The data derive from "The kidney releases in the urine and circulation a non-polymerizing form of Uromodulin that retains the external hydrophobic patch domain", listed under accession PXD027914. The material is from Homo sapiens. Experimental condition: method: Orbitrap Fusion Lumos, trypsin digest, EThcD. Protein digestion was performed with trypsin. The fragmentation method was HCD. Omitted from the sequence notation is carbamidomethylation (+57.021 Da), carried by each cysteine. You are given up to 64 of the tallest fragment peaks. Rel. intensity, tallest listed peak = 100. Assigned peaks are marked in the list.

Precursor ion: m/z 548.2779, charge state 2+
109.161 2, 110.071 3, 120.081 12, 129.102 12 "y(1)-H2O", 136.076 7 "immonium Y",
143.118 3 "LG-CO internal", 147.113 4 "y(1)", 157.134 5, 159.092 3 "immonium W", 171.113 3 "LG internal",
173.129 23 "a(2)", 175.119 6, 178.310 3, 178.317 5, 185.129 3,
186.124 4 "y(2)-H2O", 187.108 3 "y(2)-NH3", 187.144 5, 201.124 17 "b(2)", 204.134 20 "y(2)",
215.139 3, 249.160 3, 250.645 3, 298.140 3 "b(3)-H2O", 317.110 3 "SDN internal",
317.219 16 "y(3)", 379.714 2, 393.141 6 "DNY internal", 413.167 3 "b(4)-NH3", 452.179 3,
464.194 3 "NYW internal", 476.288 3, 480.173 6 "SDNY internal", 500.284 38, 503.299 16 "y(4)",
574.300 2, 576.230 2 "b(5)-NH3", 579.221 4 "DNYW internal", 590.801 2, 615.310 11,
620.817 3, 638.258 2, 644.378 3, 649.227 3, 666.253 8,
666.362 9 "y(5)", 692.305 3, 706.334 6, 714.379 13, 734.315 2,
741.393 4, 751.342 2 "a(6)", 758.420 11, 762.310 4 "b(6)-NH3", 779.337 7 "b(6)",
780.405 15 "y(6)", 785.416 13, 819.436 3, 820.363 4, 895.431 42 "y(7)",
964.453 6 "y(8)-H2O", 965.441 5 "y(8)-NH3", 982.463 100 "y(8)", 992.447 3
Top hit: ISDNYWLGK (confidence 0.99)
Modified residues: none; Formula: C51H74N12O15; Error: +1.4 ppm; Bond coverage: 8 of 8; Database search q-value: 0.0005; Source protein: Cytosolic non-specific dipeptidase (CNDP2, Q96KP4); Location: 193-201; Organism: Homo sapiens; Termini: one end was not made by the enzyme; Order taken from the database: none